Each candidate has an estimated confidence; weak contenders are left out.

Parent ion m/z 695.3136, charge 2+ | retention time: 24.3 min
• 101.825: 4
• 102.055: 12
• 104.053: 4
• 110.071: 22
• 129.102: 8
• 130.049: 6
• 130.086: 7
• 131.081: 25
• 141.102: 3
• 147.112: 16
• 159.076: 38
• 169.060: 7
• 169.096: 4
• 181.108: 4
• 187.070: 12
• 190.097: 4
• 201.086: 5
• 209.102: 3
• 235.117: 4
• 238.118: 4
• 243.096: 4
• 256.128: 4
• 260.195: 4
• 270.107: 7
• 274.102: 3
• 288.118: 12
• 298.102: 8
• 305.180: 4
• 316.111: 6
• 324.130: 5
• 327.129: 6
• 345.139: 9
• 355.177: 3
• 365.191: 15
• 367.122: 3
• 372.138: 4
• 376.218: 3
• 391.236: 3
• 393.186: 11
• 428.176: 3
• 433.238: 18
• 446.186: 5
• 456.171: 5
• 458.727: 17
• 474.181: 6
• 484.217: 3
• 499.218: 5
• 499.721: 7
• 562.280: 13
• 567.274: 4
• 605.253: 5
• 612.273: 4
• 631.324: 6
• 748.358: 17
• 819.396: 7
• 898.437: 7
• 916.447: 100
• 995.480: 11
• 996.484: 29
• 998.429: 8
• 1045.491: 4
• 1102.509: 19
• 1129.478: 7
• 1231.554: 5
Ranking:
1. SAEGEPAWEGAGTK - high, 99%
Modified residues: none; Formula: C59H88N16O23; Backbone bonds with an ion: 11 of 13; Source protein: Gelsolin-like protein 1 isoform X1 (LOC116300252, A0A6P8IE70); Residues: 32-45; Measured neutral mass: 1388.613 Da; Residues whose order the peaks leave open: S1-A2, G12-T13
Peak labels: 916.447 [y9], 159.076 [b2], 131.081 [a2], 1102.509 [y11], 433.238 [y5], 458.727 [y9²⁺], 748.358 [y7], 147.112 [y1], 562.280 [y6], 102.055 [E immonium], 288.118 [b3], 187.070 [internal EG], 345.139 [b4], 298.102 [internal EGE-H2O], 129.102 [y1-H2O], 819.396 [y8], 270.107 [b3-H2O], 130.086 [y1-NH3], 169.060 [internal EG-H2O], 898.437 [y9-H2O], 474.181 [b5], 316.111 [internal EGE], 327.129 [b4-H2O], 1231.554 [y12], 456.171 [b5-H2O], 201.086 [internal AE], 446.186 [a5], 305.180 [y3], 169.096 [internal PA], 1045.491 [y10], 612.273 [internal PAWEGA], 141.102 [internal PA-CO], 484.217 [internal EPAW], 376.218 [y4], 355.177 [internal PAW]

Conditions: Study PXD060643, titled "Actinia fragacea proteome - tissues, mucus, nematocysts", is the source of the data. Source species: Actinia fragacea. Sample conditions: extract: SDT buffer protein extract, trypsin digest. Peptides were produced with trypsin as the protease. Spectra were acquired by HCD fragmentation; the instrument was Q Exactive HF.